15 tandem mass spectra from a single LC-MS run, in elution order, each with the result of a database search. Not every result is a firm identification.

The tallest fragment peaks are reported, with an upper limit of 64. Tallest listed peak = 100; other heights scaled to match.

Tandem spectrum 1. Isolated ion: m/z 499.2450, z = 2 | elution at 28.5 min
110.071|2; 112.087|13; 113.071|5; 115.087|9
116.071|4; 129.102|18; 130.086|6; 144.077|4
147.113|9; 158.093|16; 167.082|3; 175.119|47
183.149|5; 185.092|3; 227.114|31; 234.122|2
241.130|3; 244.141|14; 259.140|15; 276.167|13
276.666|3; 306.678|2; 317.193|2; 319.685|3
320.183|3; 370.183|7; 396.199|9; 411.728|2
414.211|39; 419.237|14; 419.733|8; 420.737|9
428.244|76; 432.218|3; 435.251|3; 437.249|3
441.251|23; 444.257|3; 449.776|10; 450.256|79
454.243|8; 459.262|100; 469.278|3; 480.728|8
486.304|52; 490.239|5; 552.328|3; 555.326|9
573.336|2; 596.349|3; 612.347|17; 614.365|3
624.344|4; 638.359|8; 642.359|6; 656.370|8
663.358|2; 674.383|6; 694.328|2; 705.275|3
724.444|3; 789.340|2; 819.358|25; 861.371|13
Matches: {"SRTS[Phospho]PITR": "80%", "SRT[Phospho]SPITR": "15%"}
Positional isomers that this scan does not fully resolve.
Peak labels for the leading candidate: 450.256: parent-H3PO4++ | 486.304: y4 | 175.119: y1 | 414.211: b4-H3PO4 | 227.114: b2-NH3 | 158.093: y1-NH3 | 259.140: y2-NH3 | 244.141: b2 | 276.167: y2 | 112.087: immonium R-NH3 | 555.326: y5-H3PO4 | 656.370: y6-H3PO4 | 490.239: parent-H2O++ | 624.344: b6-H3PO4 | 469.278: y4-NH3 | 317.193: a3

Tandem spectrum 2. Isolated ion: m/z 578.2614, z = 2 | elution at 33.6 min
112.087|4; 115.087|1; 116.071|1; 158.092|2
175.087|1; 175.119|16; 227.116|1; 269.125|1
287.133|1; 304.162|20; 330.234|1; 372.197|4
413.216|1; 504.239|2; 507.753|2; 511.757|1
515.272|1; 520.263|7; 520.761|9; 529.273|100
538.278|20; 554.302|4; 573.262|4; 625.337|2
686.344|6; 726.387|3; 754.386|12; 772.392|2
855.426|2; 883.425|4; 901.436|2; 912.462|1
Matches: {"AGSRLS[Phospho]AEER": "98%"}
Formula: C42H75N16O20P
Bonds covered: 4 of 9
Peak labels: 529.273: parent-H3PO4++ | 304.162: y2 | 175.119: y1 | 754.386: b8-H3PO4 | 686.344: y6-H3PO4 | 372.197: b4 | 554.302: b6-H3PO4 | 883.425: b9-H3PO4 | 573.262: y5-H3PO4 | 112.087: immonium R-NH3 | 504.239: y4 | 158.092: y1-NH3 | 625.337: b7-H3PO4 | 287.133: y2-NH3

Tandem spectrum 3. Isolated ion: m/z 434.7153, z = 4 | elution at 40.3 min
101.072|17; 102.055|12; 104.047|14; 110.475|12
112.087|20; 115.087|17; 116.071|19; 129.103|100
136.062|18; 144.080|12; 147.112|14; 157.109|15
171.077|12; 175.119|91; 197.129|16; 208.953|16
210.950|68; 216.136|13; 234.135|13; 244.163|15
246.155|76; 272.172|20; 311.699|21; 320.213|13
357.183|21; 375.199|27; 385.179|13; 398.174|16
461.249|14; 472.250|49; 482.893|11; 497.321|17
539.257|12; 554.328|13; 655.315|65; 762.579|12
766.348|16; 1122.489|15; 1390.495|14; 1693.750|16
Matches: {"KKEPAITSQNS[Phospho]PEAR": "98%"}
Formula: C69H119N22O28P
Bonds covered: 6 of 14
Peak labels: 129.103: b2++ | 175.119: y1 | 246.155: y2 | 655.315: y6-H3PO4 | 472.250: y4 | 375.199: y3 | 357.183: y3-H2O | 112.087: immonium R-NH3 | 101.072: immonium Q | 157.109: y1-H2O | 554.328: b5 | 102.055: immonium E

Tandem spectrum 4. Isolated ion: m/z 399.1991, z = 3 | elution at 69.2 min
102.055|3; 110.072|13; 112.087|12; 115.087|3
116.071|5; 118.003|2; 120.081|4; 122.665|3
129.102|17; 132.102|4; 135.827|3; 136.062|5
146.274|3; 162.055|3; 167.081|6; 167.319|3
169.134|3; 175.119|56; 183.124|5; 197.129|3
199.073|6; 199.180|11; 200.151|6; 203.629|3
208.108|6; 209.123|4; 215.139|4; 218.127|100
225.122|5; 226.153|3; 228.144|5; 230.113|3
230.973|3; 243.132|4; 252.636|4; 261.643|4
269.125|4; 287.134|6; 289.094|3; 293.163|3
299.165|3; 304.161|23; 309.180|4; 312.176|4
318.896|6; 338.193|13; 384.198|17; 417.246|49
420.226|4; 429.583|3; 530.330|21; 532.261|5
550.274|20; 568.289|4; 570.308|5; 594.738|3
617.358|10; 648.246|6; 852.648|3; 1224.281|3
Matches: {"RASS[Phospho]PSLIER": "70%", "RAS[Phospho]SPSLIER": "30%"}
Positional isomers that this scan does not fully resolve.
Peak labels for the leading candidate: 175.119: y1 | 417.246: y3 | 304.161: y2 | 530.330: y4 | 384.198: b4-H3PO4 | 112.087: immonium R-NH3 | 617.358: y5 | 648.246: b6-H2O | 287.134: y2-NH3 | 200.151: a2 | 228.144: b2 | 309.180: y5++ | 568.289: b6-H3PO4 | 209.123: y3++ | 102.055: immonium E

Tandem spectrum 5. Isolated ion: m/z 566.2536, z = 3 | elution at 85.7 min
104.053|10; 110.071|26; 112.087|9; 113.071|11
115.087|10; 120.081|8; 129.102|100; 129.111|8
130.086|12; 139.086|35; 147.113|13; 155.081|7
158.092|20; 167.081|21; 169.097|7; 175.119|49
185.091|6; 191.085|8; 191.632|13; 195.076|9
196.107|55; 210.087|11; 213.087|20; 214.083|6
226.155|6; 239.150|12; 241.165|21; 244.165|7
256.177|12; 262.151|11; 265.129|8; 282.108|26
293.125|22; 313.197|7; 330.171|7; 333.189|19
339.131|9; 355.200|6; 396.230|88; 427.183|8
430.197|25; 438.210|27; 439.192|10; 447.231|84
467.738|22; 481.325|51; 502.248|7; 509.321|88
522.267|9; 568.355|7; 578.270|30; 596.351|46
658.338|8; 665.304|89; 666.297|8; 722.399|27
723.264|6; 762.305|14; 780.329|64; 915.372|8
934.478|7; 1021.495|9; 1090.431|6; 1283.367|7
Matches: {"VRGPVSGS[Phospho]PDSMNASR": "98%"}
Formula: C64H110N23O27PS
Bonds covered: 12 of 15
Peak labels: 665.304: y6 | 509.321: b5 | 447.231: y4 | 780.329: y7 | 481.325: a5 | 175.119: y1 | 596.351: b6 | 578.270: y5 | 722.399: b8-H3PO4 | 467.738: b10-H3PO4++ | 158.092: y1-NH3 | 213.087: int. PD | 333.189: y3 | 256.177: b2 | 239.150: b2-NH3 | 262.151: y2 | 439.192: y8++ | 104.053: immonium M | 1021.495: b11-H3PO4 | 112.087: immonium R-NH3 | 120.081: b2-NH3++ | 155.081: int. GP | 313.197: b3 | 934.478: b10-H3PO4 | 568.355: a6 | 185.091: int. PD-CO

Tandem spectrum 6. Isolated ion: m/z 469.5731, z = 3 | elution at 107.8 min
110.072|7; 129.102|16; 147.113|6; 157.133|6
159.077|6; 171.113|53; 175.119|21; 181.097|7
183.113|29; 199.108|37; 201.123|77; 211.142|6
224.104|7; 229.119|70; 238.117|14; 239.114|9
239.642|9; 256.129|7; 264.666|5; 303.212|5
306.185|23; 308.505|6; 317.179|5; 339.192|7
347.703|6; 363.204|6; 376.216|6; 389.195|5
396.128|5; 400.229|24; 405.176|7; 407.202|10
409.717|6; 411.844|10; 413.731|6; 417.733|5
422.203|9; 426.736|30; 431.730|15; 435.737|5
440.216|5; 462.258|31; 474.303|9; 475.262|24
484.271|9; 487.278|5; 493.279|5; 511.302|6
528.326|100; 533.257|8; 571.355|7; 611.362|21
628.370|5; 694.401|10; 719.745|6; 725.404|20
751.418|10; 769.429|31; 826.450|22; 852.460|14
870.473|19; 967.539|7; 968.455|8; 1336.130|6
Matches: {"LDIPTGTT[Phospho]PQRK": "99%"}
Formula: C57H100N17O22P
Bonds covered: 6 of 11
Peak labels: 528.326: y4 | 201.123: a2 | 229.119: b2 | 171.113: int. PT-CO | 199.108: int. PT | 769.429: y7-H3PO4 | 306.185: y5-H3PO4++ | 611.362: y5-H3PO4 | 870.473: y8-H3PO4 | 129.102: y1-H2O | 238.117: int. PTG-H2O | 484.271: y9-H3PO4++ | 533.257: y9++ | 968.455: y8 | 181.097: int. PT-H2O | 256.129: int. PTG | 967.539: y9-H3PO4 | 159.077: int. TG | 147.113: y1 | 511.302: y4-NH3 | 211.142: int. IP | 303.212: y2 | 264.666: y4++

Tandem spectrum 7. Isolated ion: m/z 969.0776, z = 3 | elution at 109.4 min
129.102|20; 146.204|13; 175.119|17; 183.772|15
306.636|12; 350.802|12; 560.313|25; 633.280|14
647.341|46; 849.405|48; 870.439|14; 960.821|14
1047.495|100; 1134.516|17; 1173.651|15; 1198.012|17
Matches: {"QQNSGRMS[Phospho]PMGTASGSNSPTSDSASVQR": "30%", "QQNSGRMSPMGTASGSNS[Phospho]PTSDSASVQR": "10%", "QQNS[Phospho]GRMSPMGTASGSNSPTSDSASVQR": "5%", "QQNSGRMSPMGTAS[Phospho]GSNSPTSDSASVQR": "5%"}
Positional isomers that this scan does not fully resolve.
Peak labels for the leading candidate: 1047.495: y10 | 849.405: y8 | 647.341: y6 | 560.313: y5 | 175.119: y1 | 1134.516: y11

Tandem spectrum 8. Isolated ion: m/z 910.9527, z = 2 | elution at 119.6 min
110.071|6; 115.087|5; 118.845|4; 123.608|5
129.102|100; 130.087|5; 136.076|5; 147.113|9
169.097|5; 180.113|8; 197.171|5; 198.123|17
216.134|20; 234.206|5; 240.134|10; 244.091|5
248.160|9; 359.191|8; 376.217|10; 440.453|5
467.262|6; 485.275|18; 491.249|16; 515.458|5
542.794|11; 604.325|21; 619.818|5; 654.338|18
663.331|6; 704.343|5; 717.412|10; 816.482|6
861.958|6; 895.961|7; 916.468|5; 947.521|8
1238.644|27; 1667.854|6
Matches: {"ISSKS[Phospho]PGHMVILDQTK": "98%"}
Formula: C75H130N21O27PS
Bonds covered: 10 of 15
Peak labels: 129.102: y1-H2O | 1238.644: y11 | 604.325: y5 | 216.134: int. SK | 654.338: y12-H3PO4++ | 485.275: b5-H3PO4 | 198.123: int. SK-H2O | 491.249: y4 | 542.794: y9++ | 717.412: y6 | 376.217: y3 | 147.113: y1 | 248.160: y2 | 947.521: y8 | 359.191: y3-NH3 | 110.071: immonium H | 861.958: parent-H3PO4++ | 816.482: y7 | 130.087: y1-NH3 | 244.091: int. DQ

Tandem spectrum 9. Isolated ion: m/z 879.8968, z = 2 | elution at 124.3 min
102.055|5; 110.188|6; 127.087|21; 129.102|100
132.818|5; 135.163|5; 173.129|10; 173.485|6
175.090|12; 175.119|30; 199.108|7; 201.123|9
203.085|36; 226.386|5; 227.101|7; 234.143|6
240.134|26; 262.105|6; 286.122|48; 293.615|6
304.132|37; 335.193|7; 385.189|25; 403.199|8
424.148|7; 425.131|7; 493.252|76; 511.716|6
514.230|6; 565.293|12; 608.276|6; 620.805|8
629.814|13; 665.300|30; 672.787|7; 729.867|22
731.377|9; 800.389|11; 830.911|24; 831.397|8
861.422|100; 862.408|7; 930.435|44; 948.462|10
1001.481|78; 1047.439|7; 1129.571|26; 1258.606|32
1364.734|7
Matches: {"AMTVEKAS[Phospho]PVGDGNFR": "99%"}
Formula: C71H116N21O27PS
Bonds covered: 9 of 15
Peak labels: 861.422: y8 | 1001.481: y10-H3PO4 | 493.252: y4 | 286.122: b3-H2O | 930.435: y9-H3PO4 | 304.132: b3 | 203.085: b2 | 1258.606: y12-H3PO4 | 665.300: y6 | 175.119: y1 | 1129.571: y11-H3PO4 | 385.189: b4-H2O | 830.911: parent-H3PO4++ | 729.867: y14-H3PO4++ | 629.814: y12-H3PO4++ | 565.293: y11-H3PO4++ | 175.090: a2 | 800.389: b8-H3PO4 | 173.129: int. TV-CO | 201.123: int. TV | 731.377: b7 | 403.199: b4 | 608.276: y5 | 514.230: b5-H2O | 102.055: immonium E

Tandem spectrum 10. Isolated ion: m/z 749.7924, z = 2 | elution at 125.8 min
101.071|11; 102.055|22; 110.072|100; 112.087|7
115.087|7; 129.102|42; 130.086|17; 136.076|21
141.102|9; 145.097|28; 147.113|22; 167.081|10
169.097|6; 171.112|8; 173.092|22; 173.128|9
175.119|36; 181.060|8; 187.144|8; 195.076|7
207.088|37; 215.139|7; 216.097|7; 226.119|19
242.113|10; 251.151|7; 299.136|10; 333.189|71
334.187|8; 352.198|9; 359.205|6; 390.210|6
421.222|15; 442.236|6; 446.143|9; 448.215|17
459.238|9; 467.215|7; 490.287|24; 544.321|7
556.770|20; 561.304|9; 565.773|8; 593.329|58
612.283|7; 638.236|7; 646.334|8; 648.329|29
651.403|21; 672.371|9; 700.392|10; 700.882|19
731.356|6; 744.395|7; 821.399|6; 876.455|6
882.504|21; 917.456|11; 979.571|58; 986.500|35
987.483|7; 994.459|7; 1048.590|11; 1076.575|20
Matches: {"TAS[Phospho]GSS[Phospho]VTSLDGTR": "50%", "TAS[Phospho]GSSVT[Phospho]SLDGTR": "20%", "TASGS[Phospho]S[Phospho]VTSLDGTR": "15%", "TASGS[Phospho]SVT[Phospho]SLDGTR": "10%"}
Positional isomers that this scan does not fully resolve.
Peak labels for the leading candidate: 333.189: y3 | 175.119: y1 | 648.329: y6 | 145.097: a2 | 173.092: b2 | 448.215: y4 | 299.136: b4-H3PO4 | 242.113: b3-H3PO4 | 561.304: y5 | 459.238: y9-H3PO4++ | 112.087: immonium R-NH3

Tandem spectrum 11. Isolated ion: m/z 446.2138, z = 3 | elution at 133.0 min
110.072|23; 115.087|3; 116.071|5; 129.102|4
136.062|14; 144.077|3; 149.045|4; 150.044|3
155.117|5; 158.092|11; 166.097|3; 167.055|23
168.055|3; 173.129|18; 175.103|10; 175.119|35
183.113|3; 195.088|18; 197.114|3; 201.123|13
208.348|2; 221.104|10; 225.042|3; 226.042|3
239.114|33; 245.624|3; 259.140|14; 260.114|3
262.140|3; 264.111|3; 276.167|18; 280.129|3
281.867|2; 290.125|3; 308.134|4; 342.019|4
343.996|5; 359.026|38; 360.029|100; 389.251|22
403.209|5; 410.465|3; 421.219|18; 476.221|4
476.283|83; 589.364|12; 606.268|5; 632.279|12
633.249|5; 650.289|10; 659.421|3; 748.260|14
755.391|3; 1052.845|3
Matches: {"HTS[Phospho]LNDLSLTR": "95%"}
Formula: C52H90N17O22P
Bonds covered: 6 of 10
Peak labels: 476.283: y4 | 175.119: y1 | 239.114: b2 | 110.072: immonium H | 389.251: y3 | 173.129: int. LS-CO | 421.219: b4-H3PO4 | 276.167: y2 | 748.260: b6 | 259.140: y2-NH3 | 201.123: int. LS | 589.364: y5 | 158.092: y1-NH3 | 650.289: b6-H3PO4 | 221.104: b2-H2O | 308.134: b3-H3PO4 | 183.113: int. LS-H2O

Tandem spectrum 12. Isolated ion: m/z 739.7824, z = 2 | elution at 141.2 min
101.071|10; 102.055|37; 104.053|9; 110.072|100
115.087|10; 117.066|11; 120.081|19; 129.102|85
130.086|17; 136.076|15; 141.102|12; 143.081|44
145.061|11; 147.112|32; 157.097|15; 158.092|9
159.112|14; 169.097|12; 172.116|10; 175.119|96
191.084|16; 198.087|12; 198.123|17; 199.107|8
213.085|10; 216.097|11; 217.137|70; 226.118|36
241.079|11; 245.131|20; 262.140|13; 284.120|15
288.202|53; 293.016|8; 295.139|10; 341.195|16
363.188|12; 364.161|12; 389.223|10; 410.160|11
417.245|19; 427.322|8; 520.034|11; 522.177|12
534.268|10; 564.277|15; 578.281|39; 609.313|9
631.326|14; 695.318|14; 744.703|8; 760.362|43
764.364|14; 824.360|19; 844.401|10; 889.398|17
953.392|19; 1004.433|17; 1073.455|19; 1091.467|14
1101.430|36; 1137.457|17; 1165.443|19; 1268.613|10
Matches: {"GSVS[Phospho]DEEMM[Oxidation]ELR": "95%"}
Formula: C54H92N15O27PS2
Bonds covered: 8 of 11
Peak labels: 175.119: y1 | 288.202: y2 | 760.362: y6-CH4SO | 102.055: immonium E | 226.118: b3-H2O | 824.360: y6 | 953.392: y7 | 417.245: y3 | 1137.457: y9-H3PO4 | 1004.433: y8-CH4SO | 564.277: y4 | 695.318: y5 | 117.066: a2 | 145.061: b2 | 158.092: y1-NH3 | 104.053: immonium M

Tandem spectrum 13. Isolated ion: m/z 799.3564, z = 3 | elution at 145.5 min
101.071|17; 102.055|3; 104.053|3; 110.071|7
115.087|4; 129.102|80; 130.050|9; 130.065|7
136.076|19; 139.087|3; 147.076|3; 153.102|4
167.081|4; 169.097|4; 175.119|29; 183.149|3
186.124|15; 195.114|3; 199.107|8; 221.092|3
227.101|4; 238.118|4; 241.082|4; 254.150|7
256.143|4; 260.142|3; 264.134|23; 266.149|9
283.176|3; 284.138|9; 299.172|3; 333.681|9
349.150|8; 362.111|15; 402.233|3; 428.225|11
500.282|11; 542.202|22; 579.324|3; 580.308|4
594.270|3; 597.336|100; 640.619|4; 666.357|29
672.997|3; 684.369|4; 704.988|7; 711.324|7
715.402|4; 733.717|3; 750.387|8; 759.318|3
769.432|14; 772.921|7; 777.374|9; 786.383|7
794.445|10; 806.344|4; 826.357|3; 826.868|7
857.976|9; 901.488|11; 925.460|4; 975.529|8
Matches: {"GKPPS[Phospho]PTPWSGSNMKS[Phospho]PPVER": "45%", "GKPPSPT[Phospho]PWSGSNMKS[Phospho]PPVER": "20%", "GKPPS[Phospho]PT[Phospho]PWSGSNMKSPPVER": "5%", "GKPPS[Phospho]PTPWSGS[Phospho]NMKSPPVER": "5%"}
Positional isomers that this scan does not fully resolve.
Peak labels for the leading candidate: 597.336: y5 | 666.357: y6-H3PO4 | 175.119: y1 | 186.124: b2 | 362.111: int. PPS[Phospho] | 500.282: y4 | 794.445: y7-H3PO4 | 333.681: y6-H3PO4++ | 777.374: y14-H3PO4++ | 266.149: b3-NH3 | 169.097: b2-NH3 | 580.308: y5-NH3 | 104.053: immonium M | 102.055: immonium E | 283.176: b3 | 826.357: y14++ | 299.172: y5++ | 579.324: y5-H2O

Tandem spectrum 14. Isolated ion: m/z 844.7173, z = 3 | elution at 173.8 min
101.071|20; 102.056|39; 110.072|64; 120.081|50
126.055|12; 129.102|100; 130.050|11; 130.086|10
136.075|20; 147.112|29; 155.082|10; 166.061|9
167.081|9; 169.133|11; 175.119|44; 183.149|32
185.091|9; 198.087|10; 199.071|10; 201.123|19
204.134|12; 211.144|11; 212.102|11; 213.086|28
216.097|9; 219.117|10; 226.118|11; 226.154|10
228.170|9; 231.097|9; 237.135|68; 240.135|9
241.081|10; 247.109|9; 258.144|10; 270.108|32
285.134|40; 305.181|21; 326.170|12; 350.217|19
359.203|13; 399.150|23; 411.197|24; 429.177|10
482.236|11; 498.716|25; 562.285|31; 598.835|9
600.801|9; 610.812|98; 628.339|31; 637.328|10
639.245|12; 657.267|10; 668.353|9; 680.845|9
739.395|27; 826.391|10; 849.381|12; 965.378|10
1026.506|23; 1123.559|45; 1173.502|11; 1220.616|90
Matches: {"FHDTSS[Phospho]PLM[Oxidation]VTPPSAEAHWAVR": "45%", "FHDTS[Phospho]SPLM[Oxidation]VTPPSAEAHWAVR": "20%", "FHDT[Phospho]SSPLM[Oxidation]VTPPSAEAHWAVR": "10%", "FHDTSSPLM[Oxidation]VT[Phospho]PPSAEAHWAVR": "5%"}
Positional isomers that this scan does not fully resolve.
Peak labels for the leading candidate: 610.812: y11++ | 1220.616: y11 | 110.072: immonium H | 120.081: immonium F | 1123.559: y10 | 175.119: y1 | 285.134: b2 | 102.056: immonium E | 562.285: y10++ | 739.395: y6 | 1026.506: y9 | 326.170: y5-NH3++ | 965.378: b8 | 657.267: b6-H3PO4 | 668.353: y5

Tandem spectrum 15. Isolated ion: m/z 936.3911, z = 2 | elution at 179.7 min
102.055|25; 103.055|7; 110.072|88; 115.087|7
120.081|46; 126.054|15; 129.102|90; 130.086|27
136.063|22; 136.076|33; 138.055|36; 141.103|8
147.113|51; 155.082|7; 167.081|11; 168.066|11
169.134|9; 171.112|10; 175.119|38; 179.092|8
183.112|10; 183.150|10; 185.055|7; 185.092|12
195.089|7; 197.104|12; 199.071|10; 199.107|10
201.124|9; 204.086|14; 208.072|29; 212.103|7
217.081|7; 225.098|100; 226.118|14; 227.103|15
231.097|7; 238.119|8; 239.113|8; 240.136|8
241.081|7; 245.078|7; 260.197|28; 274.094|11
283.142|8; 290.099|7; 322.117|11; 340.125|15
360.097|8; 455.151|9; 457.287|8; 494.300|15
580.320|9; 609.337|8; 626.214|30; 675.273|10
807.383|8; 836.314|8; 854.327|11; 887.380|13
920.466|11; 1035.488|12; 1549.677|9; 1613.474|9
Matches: {"SHDDGNIDLES[Phospho]DSFLK": "98%"}
Formula: C75H115N20O34P
Bonds covered: 8 of 15
Peak labels: 225.098: b2 | 129.102: y1-H2O | 110.072: immonium H | 147.113: y1 | 120.081: immonium F | 626.214: b6 | 260.197: y2 | 130.086: y1-NH3 | 102.055: immonium E | 340.125: b3 | 494.300: y4 | 197.104: a2 | 854.327: b8 | 322.117: b3-H2O | 920.466: y8-H3PO4 | 455.151: b4 | 807.383: y7-H3PO4 | 836.314: b8-H2O

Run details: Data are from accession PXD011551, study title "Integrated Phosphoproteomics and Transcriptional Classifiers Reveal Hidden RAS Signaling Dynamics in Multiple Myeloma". The origin of the sample is Homo sapiens. Conditions of this sample: health: multiple myeloma; strain: MM.1S; extract: phosphopeptide enrichment (Fe3+-IMAC). The peptides result from digestion with trypsin. Acquisition: HCD on Q Exactive Plus.